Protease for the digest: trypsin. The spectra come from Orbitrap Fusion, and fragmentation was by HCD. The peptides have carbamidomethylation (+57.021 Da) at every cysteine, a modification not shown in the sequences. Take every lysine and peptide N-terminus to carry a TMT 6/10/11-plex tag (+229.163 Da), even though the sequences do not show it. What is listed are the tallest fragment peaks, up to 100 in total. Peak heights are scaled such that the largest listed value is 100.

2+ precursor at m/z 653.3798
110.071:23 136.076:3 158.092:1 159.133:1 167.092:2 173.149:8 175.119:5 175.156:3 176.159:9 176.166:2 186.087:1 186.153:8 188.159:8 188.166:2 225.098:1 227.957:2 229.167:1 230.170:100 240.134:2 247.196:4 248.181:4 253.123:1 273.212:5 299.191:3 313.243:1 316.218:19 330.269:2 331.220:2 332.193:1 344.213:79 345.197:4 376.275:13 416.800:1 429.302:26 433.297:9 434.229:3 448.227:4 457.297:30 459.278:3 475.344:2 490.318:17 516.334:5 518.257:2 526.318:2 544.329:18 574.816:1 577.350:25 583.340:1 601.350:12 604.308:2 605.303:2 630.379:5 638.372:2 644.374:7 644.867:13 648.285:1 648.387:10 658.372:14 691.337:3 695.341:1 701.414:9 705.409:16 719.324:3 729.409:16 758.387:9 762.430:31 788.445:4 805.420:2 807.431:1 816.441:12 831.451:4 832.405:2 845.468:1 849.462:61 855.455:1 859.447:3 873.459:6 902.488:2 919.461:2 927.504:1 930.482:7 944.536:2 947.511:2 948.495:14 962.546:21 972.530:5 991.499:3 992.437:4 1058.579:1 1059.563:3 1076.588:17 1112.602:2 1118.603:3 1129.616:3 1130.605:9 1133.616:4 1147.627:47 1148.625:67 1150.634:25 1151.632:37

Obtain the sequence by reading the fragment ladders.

From precursor m/z 653.3798 and charge 2+, the neutral mass comes to 1304.745 Da.

Take water plus a proton (19.018) as the start and read the y series from the C-terminus:
y1 376.275: +357.257 = K(+229.16)
y2 433.297: +57.022 = G
y3 490.318: +57.021 = G
y4 577.350: +87.032 = S
y5 648.387: +71.037 = A
y6 705.409: +57.022 = G
y7 762.430: +57.021 = G
y8 849.462: +87.032 = S
y9 962.546: +113.084 = L/I
Last y ion to MH+: 343.21 = N with the terminal +229.16

b-ion ladder, read starting at the N-terminus, from a single proton (1.007):
b1 344.213: +343.206 = N with the terminal +229.16
b2 457.297: +113.084 = L/I
b3 544.329: +87.032 = S
b4 601.350: +57.021 = G
b5 658.372: +57.022 = G
b6 729.409: +71.037 = A
b7 816.441: +87.032 = S
b8 873.459: +57.018 = G
b9 930.482: +57.023 = G
Step from the last b ion to MH+ less water: 357.26 = K(+229.16)

The matched peptide is NISGGASGGK, calculated mass 1304.745 Da. Note that the steps do not separate L from I.

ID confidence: 0.99
Fragment annotation: int GGA (186.087), intact tag (230.170), a1 (316.218), b1 (344.213), y1 (376.275), a2 (429.302), y2 (433.297), b2 (457.297), y3 (490.318), a3 (516.334), b3-H2O (526.318), b3 (544.329), y4 (577.350), b4-H2O (583.340), b4 (601.350), y5-H2O (630.379), parent-H2O(2+) (644.374), parent-NH3(2+) (644.867), y5 (648.387), b5 (658.372), a6 (701.414), y6 (705.409), b6 (729.409), y7 (762.430), a7 (788.445), b7 (816.441), y8-H2O (831.451), a8 (845.468), y8 (849.462), b8-H2O (855.455), b8 (873.459), a9 (902.488), b9 (930.482), y9-H2O (944.536), y9 (962.546)